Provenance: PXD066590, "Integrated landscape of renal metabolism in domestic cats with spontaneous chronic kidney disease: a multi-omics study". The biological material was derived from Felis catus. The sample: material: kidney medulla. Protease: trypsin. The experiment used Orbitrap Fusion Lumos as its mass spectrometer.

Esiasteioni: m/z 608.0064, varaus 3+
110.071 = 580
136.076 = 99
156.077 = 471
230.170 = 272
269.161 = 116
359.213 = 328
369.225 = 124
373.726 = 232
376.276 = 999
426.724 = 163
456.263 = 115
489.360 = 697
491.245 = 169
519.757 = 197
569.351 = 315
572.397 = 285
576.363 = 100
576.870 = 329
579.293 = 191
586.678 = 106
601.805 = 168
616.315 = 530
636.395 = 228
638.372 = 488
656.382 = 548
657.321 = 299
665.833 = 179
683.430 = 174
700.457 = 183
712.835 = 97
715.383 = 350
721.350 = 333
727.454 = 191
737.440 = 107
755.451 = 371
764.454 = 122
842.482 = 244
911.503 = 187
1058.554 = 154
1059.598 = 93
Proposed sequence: [+229.1629]-EPISVSSEQM[+15.9949]LK[+229.1629]
How sure: 0.99
Other contenders: n/a
PTMs: a TMT 6/10/11-plex tag on the N-terminus, oxidation on M10 and a TMT 6/10/11-plex tag on K12 | Elemental formula: C73[13C]8H138N16[15N]2O26S | Theoretical neutral mass: 1820.9959 Da | Error: +0.8 ppm | Matched intensity: 53% | Cleavages seen: 10 of 11 | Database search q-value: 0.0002 | Protein match: Carbonic anhydrase (CA2, A0ABI7XXQ5) | Organism: Felis catus | Observed mass: 1820.997 Da | Stretches of unproven order: S7-E8
Explained peaks: 230.17 (cleaved tag) | 359.21 (b1) | 376.28 (y1) | 456.26 (b2) | 489.36 (y2) | 569.35 (b3) | 572.40 (y3-64) | 636.40 (y3) | 638.37 (b4-18) | 656.38 (b4) | 700.46 (y4-64) | 727.45 (a5) | 737.44 (b5-18) | 755.45 (b5) | 764.45 (y4) | 842.48 (b6) | 911.50 (b7-18) | 1058.55 (b8)